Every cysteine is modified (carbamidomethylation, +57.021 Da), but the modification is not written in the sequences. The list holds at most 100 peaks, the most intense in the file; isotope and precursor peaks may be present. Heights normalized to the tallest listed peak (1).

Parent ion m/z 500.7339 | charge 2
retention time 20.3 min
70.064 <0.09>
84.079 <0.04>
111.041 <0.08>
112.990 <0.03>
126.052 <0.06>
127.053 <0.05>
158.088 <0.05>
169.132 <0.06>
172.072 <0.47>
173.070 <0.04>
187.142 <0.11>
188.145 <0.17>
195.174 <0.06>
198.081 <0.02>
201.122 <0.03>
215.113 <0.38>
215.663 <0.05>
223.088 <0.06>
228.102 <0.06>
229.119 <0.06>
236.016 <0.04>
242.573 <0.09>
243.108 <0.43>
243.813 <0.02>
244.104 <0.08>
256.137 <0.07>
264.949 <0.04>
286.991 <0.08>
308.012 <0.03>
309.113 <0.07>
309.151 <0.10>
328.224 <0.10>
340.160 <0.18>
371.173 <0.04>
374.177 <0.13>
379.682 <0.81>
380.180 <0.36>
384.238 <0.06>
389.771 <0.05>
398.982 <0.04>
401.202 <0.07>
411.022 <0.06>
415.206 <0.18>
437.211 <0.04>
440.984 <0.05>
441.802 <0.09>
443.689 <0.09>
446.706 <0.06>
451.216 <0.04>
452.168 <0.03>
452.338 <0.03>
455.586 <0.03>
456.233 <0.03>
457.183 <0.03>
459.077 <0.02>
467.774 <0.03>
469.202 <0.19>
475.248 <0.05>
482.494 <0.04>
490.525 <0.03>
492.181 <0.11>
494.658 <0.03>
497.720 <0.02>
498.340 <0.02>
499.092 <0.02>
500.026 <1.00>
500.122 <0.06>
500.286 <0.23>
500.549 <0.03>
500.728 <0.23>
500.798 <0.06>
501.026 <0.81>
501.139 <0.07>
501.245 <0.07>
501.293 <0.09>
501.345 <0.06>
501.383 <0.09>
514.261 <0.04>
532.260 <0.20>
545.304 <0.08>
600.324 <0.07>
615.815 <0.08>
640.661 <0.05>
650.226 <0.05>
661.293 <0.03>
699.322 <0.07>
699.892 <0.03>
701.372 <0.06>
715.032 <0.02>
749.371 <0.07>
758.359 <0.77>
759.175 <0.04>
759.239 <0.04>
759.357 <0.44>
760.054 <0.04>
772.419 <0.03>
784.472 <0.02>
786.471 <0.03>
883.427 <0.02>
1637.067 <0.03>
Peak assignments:
- y3, 475.248
- y4, 532.260
- y5, 661.293
- y6, 758.359
- y6^2, 379.682
- y7^2, 415.206
- b3, 172.072
- b4, 243.108
- b5, 340.160
- b6, 469.202
- y6-NH3^2, 371.173
- a4, 215.113
- precursor^2, 500.728
- imm. P, 70.064
- y6^2 isotope, 380.180
- y6 isotope, 759.357
Shortlist:
1. GGGAPEGNWR: 98%
PTMs: none | Molecular formula: C42H61N15O14 | Error: +1.0 ppm | Share of listed intensity explained: 43% | Cleavages seen: 5 of 9 | Source protein: Glycine-rich RNA-binding protein 7 (L484_018550, W9QGZ6) | Neutral mass: 999.453 Da

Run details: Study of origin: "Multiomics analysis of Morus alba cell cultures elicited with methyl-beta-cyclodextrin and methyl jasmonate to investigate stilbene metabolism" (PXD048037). The sample comes from Morus alba. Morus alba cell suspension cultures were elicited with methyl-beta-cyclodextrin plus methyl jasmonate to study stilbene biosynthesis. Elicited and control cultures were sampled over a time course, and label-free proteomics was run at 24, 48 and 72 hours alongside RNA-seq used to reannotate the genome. Sample details: material: suspension culture cells; extract: total protein, phenol extraction, tryptic digest. Enzyme used for proteolysis: trypsin. Spectra were acquired by CID fragmentation; the instrument was 6550 iFunnel Q-TOF LC/MS.